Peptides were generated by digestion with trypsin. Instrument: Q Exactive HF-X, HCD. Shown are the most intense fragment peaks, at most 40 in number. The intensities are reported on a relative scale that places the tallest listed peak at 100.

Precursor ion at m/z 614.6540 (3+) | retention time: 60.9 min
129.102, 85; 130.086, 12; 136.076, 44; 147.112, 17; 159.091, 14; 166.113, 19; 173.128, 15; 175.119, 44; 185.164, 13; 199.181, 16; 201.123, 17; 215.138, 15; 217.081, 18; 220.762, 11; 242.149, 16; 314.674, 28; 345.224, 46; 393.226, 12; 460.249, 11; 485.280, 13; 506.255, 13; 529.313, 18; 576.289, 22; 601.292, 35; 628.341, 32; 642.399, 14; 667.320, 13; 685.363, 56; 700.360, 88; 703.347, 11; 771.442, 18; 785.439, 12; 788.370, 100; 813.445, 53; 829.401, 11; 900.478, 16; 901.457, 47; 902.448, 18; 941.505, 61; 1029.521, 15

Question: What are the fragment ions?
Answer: y1 +R (175.119), y3 +GI (345.224), y4 +D (460.249), y6 +PA (628.341), y6²⁺ (314.674), y7 +G (685.363), y8 +C (788.370), y9 +I (901.457), y10 +Q (1029.521), b2 +LT (215.138), b5 +RDD (601.292), b6 +V (700.360), b7 +I (813.445), b8 +Q (941.505), y10-H2O²⁺ (506.255), internal IQ (242.149)

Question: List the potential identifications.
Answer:
1. LTRDDVIQICGPADGIR, firm, 99%

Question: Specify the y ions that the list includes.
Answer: y1, y3, y4, y6, y7, y8, y9 and y10.